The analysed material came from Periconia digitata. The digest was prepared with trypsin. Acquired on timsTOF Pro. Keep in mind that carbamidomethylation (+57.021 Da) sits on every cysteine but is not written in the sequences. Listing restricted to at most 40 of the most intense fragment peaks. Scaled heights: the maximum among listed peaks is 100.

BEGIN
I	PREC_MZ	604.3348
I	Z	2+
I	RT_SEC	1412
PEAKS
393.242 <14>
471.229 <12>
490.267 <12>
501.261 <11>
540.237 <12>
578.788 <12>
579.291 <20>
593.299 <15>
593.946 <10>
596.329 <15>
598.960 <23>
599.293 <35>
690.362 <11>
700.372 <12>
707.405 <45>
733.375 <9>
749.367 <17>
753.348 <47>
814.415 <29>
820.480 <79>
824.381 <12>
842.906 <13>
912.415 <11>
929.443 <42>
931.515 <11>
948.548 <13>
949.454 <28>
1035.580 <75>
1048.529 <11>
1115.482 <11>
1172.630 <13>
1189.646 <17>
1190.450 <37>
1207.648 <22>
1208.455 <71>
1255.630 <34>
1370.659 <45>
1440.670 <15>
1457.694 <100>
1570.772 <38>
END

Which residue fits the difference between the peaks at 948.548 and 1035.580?
The gap amounts to 87.032; the matching residue is serine (S) at residue mass 87.032.

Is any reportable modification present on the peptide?
No, nothing to report.

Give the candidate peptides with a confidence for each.
TASQLNTVVFK (confidence 0.99)

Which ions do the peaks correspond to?
393.242 (y3) | 501.261 (b5) | 707.405 (y6) | 820.480 (y7) | 931.515 (y8-NH3) | 948.548 (y8) | 1035.580 (y9)

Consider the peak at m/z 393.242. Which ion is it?
m/z 393.242 is due to y3, that is, the last 3 residues (VFK), charge 1+.

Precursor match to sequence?
-4.8 ppm, based on a calculated m/z of 604.3377.

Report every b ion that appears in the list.
b5.